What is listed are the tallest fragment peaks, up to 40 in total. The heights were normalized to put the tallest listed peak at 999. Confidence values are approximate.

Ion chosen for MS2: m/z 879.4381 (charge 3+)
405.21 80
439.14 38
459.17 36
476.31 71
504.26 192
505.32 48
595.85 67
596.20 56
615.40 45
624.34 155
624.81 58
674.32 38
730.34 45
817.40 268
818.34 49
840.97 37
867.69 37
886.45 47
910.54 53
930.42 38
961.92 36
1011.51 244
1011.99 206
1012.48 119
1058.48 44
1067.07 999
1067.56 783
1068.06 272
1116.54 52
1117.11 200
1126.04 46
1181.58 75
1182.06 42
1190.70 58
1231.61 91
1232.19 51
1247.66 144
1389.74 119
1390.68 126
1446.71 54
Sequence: GAYLVPLNEDFAVGPYLSYQYTR
Confidence: probable
Formula: C124H178N28O36 | Monoisotopic mass: 2635.2959 Da | Precursor mass error: -1.3 ppm | Cleavages seen: 11 of 22 | Protein: Outer membrane protein beta-barrel domain-containing protein (BAE30_02915, A0A1E7Z037) | Position in protein: 52-74 | Taxon: Acidithiobacillus caldus | Observed mass: 2635.292 Da | Order not fixed by the main ion series: G1-L4, P6-L7, N8-A12, P15-Y16, Y19-Q20, Y21-T22
Explained peaks:
439.14,y_3
730.34,y_5
817.40,y_6
930.42,y_7
1190.70,y_9
595.85,y_9++
1247.66,y_10
624.34,y_10++
674.32,y_11++
961.92,y_16++
1067.07,y_18++
1116.54,y_19++
405.21,b_4
504.26,b_5
1389.74,b_13
1446.71,b_14
910.54,b_17++
1231.61,b_22++
476.31,a_5
505.32,b_5 M+1
818.34,y_6 M+1
1390.68,b_13 M+1

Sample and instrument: Organism: Acidithiobacillus caldus. The sample: material: planktonic cells. The sample was digested using trypsin. Acquired on LTQ Orbitrap Elite. Fragments were measured at unit resolution, so match them within 0.5 m/z.